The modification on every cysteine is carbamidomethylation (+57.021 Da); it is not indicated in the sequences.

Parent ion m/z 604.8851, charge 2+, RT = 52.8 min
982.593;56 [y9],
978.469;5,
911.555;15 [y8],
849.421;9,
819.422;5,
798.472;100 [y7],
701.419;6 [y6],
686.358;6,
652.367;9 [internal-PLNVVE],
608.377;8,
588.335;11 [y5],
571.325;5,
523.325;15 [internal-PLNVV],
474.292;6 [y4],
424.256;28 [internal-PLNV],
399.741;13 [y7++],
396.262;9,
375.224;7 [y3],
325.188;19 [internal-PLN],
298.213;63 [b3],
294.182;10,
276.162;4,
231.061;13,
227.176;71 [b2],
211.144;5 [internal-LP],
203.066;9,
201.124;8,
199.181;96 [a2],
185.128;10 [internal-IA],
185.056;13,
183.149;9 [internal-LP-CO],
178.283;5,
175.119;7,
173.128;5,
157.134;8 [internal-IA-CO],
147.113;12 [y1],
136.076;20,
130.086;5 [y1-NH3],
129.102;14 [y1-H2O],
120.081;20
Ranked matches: {"LIALPLNVVEK": 0.99}
PTMs: none | Chemical formula: C57H101N13O15 | Theoretical neutral mass: 1207.7540 Da | Explained intensity: 78% | Bond coverage: 8 of 10 | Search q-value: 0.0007 | Order not shown by the fragments: V9-E10

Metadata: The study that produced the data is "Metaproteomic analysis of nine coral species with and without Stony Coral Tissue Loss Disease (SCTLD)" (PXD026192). Sample details: organism: Meandrina meandrites; material: coral nubbin (tissue with skeleton). Proteolytic enzyme: trypsin. The instrument was Orbitrap Fusion Lumos.